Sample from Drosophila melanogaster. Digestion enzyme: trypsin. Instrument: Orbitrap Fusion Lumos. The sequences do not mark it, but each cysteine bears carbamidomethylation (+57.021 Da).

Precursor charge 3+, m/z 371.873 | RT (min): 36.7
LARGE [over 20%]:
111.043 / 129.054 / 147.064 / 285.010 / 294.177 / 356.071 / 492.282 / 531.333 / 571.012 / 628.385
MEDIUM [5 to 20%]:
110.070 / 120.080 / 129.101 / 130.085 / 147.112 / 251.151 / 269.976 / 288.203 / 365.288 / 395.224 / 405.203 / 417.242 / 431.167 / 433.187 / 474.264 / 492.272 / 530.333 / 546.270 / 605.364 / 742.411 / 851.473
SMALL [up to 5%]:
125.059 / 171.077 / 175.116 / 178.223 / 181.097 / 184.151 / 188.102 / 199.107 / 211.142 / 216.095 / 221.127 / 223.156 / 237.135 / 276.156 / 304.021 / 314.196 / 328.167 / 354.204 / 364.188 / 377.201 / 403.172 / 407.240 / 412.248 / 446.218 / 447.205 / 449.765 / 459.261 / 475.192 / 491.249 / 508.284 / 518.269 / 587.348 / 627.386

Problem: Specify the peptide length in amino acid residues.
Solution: 10 residues in total.

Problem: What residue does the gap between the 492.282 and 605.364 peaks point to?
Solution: A difference of 113.082 is observed; it matches leucine or isoleucine (L/I), residue mass 113.084.

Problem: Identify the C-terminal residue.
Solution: Lysine (K).

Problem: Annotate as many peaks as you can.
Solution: {"immonium H": 110.07, "immonium F": 120.08, "y1-H2O": 129.10, "y1-NH3": 130.09, "y1": 147.11, "a2": 188.10, "b2": 216.10, "y2": 294.18, "y3": 395.22, "y7-H2O(2+)": 412.25, "y8(2+)": 449.77, "y4-H2O": 474.26, "y4": 492.28, "y5-H2O": 587.35, "y5": 605.36, "y6": 742.41}

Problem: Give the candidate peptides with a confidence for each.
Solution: NTGVHLPTFK
Assignment confidence: almost certain

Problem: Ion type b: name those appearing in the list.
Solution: b2.

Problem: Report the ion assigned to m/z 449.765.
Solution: Ion: y8(2+). m/z: 449.765. Corresponds to the last 8 residues (GVHLPTFK), charge 2+.

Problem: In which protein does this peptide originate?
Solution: Filamin-A (cher, Q9VEN1), residues 2109 to 2118; the same sequence is also encoded elsewhere (other genes: 2).

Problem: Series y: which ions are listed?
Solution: y1, y2, y3, y4, y5, y6 and y8.